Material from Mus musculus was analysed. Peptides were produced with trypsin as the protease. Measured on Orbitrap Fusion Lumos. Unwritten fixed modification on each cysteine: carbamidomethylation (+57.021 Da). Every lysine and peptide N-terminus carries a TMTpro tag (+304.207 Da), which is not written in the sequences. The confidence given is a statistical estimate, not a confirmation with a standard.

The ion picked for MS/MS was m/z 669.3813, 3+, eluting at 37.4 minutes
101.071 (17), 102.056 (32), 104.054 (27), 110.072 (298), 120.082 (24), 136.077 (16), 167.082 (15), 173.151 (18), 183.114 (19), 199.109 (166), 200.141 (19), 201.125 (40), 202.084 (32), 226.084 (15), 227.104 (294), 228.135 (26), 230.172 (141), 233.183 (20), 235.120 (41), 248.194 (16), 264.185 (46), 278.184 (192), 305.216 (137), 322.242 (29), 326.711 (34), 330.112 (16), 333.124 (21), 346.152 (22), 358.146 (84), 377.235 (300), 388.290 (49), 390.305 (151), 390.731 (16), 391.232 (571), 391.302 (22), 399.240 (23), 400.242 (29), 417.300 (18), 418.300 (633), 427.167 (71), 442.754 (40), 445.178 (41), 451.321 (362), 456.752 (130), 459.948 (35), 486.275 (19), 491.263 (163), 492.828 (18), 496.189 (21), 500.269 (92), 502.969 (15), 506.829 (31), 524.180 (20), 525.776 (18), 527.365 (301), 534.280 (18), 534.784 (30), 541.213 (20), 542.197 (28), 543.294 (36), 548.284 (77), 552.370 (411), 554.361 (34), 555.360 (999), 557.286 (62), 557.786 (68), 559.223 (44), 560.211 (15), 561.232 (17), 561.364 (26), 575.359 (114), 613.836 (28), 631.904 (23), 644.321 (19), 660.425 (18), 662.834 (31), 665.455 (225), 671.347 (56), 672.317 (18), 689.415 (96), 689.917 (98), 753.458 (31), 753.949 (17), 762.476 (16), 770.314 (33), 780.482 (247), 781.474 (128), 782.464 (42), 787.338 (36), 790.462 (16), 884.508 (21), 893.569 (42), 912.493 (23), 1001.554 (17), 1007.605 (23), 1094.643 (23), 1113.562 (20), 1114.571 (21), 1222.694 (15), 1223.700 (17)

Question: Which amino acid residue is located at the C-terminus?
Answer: Lysine [K].

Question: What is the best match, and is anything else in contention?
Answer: LHPEMSNLDLTK
How sure: confident, 99%

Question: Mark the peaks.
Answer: 555.36 -> b2, 418.30 -> b1, 391.23 -> b4++, 552.37 -> y2, 451.32 -> y1, 527.37 -> a2, 110.07 -> imm H, 227.10 -> int PE, 780.48 -> y4, 665.46 -> y3, 278.18 -> b2++, 199.11 -> int PE-CO, 491.26 -> b6-H2O++, 390.31 -> a1, 305.22 -> whole tag, 456.75 -> b5++, 500.27 -> b6++, 358.15 -> int PEM, 548.28 -> b7-H2O++, 557.79 -> b7++ isotope, 557.29 -> b7++, 671.35 -> b9++, 559.22 -> int PEMSN, 893.57 -> y5, 445.18 -> int PEMS, 235.12 -> int HP, 326.71 -> b3++, 202.08 -> int SN, 102.06 -> imm E, 662.83 -> b9-NH3++, 613.84 -> b8++, 104.05 -> imm M, 228.14 -> int NL, 1007.61 -> y6, 912.49 -> b5, 1094.64 -> y7, 884.51 -> a5, 333.12 -> int MSN, 200.14 -> int NL-CO, 762.48 -> y4-H2O

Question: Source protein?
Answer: Nucleolar transcription factor 1 (Ubtf, P25976), residues 133 to 144.